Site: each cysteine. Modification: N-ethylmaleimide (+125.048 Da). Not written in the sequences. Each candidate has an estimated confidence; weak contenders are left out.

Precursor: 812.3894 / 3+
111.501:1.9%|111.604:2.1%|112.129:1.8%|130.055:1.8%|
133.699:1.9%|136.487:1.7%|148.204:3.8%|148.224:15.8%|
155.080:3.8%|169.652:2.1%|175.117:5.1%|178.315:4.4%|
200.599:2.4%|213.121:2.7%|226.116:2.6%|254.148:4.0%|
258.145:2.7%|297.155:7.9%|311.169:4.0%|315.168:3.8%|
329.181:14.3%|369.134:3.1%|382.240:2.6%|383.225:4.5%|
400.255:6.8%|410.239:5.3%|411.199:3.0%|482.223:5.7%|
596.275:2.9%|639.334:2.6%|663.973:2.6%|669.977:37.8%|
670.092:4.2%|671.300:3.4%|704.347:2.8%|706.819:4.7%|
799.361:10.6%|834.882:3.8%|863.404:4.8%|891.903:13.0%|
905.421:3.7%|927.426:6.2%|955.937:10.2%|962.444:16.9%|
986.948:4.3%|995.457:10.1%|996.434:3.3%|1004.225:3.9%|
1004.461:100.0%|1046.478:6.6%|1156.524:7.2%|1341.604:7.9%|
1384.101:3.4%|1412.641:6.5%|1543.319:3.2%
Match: ASIGVPGAGGAGQAGQGHGGGSASANWR
Assignment confidence: near certain, 99%
Mods: none; Monoisotopic mass: 2434.1486 Da; Intensity explained: 61%; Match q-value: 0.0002; Measured neutral mass: 2434.146 Da
Marked peaks: 155.080 (internal-PG), 175.117 (y1), 254.148 (b3-H2O), 258.145 (internal-SIG), 311.169 (b4-H2O), 329.181 (b4), 410.239 (b5-H2O), 411.199 (internal-PGAGGA), 671.300 (y14^2), 704.347 (y6), 706.819 (y15^2), 799.361 (y17^2), 834.882 (y18^2), 891.903 (y20^2), 905.421 (y9), 927.426 (y21^2), 955.937 (y22^2), 962.444 (y10), 995.457 (y23-H2O^2), 1004.461 (y23^2), 1156.524 (y12), 1341.604 (y14), 1412.641 (y15)

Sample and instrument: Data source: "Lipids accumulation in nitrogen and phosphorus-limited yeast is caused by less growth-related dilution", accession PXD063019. Organisms in this study: Yarrowia lipolytica and Rhodotorula toruloides. Recorded for this sample: strain: IFO0880; material: cells; method: label-free data-dependent acquisition, Orbitrap Fusion Lumos. Enzymatic digestion was performed using trypsin. Ion dissociation was performed by HCD.